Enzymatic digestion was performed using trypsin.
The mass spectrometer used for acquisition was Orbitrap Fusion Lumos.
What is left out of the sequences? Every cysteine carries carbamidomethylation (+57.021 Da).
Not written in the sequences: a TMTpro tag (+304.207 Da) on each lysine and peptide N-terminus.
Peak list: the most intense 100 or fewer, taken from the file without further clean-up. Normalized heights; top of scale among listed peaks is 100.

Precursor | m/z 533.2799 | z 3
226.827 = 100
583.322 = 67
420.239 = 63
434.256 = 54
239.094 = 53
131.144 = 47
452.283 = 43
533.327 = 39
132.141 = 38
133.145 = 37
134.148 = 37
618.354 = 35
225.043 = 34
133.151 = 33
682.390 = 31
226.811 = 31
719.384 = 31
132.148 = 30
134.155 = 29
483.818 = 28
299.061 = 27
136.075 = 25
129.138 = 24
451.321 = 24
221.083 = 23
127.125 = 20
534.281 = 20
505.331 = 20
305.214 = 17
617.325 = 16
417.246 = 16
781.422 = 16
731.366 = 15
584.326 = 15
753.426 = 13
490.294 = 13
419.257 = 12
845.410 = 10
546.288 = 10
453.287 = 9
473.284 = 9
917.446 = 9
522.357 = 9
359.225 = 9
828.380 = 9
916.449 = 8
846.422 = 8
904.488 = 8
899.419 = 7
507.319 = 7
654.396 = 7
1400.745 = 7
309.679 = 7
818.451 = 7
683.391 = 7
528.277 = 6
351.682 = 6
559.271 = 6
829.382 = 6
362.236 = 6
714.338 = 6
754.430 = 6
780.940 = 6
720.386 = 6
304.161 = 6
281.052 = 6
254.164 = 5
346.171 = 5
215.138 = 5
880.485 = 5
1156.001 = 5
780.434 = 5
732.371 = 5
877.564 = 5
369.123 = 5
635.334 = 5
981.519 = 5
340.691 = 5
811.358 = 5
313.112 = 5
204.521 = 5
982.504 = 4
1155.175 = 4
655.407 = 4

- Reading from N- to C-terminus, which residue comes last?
  R (arginine).

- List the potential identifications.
  FMVANNAELER
Assignment confidence: confident

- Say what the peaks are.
  127.125 -> reporter ion; 129.138 -> reporter ion; 131.144 -> reporter ion; 132.141 -> reporter ion; 132.148 -> reporter ion; 133.145 -> reporter ion; 133.151 -> reporter ion; 134.148 -> reporter ion; 134.155 -> reporter ion; 304.161 -> y2; 305.214 -> tag ion; 417.246 -> y3; 452.283 -> b1; 453.287 -> b1 M+1; 528.277 -> y4-18; 546.288 -> y4; 583.322 -> b2; 584.326 -> b2 M+1; 617.325 -> y5; 654.396 -> a3; 682.390 -> b3; 683.391 -> b3 M+1; 714.338 -> y6-17; 731.366 -> y6; 732.371 -> y6 M+1; 753.426 -> b4; 754.430 -> b4 M+1; 828.380 -> y7-17; 829.382 -> y7-17 M+1; 845.410 -> y7; 899.419 -> y8-17; 916.449 -> y8; 917.446 -> y8 M+1; 981.519 -> b6

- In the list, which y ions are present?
  y2, y3, y4, y5, y6, y7 and y8.

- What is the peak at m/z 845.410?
  m/z 845.410 is labelled y7, which refers to the last 7 residues (NNAELER), charge 1+.

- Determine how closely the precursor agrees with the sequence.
  The theoretical value, m/z 533.2824, yields a relative error of -4.7 ppm.